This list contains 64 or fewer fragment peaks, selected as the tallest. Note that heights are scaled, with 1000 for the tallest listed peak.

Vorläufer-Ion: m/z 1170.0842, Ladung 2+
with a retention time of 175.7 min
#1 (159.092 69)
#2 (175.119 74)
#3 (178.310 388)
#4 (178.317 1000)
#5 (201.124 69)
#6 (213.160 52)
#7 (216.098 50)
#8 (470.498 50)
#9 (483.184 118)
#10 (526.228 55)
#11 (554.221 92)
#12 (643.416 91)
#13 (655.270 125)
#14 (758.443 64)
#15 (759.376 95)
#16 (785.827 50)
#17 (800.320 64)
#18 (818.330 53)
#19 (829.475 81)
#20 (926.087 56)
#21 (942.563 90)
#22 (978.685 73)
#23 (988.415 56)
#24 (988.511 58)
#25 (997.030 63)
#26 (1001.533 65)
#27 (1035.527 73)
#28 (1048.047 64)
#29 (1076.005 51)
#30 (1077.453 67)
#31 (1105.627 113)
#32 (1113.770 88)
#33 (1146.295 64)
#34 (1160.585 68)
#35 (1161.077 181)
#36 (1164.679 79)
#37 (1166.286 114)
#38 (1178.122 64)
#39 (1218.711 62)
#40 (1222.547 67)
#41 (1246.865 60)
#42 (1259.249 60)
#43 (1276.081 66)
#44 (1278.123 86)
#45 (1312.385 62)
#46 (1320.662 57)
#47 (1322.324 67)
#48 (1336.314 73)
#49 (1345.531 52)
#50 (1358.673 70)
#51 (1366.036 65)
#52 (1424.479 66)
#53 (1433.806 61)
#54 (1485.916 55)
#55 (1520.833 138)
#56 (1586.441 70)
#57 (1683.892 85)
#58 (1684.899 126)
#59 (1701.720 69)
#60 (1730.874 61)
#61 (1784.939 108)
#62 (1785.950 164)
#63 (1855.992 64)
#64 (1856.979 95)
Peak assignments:
175.119 → y1 +R
643.416 → y5
758.443 → y6 +D
829.475 → y7 +A
942.563 → y8 +L
1105.627 → y9 +Y
1218.711 → y10 +L
1433.806 → y12 +NT
1520.833 → y13 +S
1683.892 → y14 +Y
1784.939 → y15 +T
1855.992 → y16 +A
997.030 → y17^2 +H
483.184 → b4
554.221 → b5 +A
655.270 → b6 +T
818.330 → b7 +Y
988.511 → y17-NH3^2
800.320 → b7-H2O
526.228 → a5
1160.585 → precursor-H2O^2
1161.077 → precursor-NH3^2
1684.899 → y14+i
1785.950 → y15+i
Rank 1: N[Deamidated]ETHATYSNTLYLADEIIIR selected as M+1 - 90%
Mods: deamidation on N1
Chemical formula: C103H160N26O36
Calculated monoisotopic mass: 2337.1489 Da
Share of listed intensity explained: 36%
Source protein: Uromodulin (UMOD, P07911)

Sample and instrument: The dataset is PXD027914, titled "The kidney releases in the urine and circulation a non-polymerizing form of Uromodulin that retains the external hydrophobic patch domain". Derived from Homo sapiens. The sample: method: Orbitrap Fusion Lumos, trypsin digest, EThcD. Peptides were produced with trypsin as the protease. MS/MS fragmentation: HCD.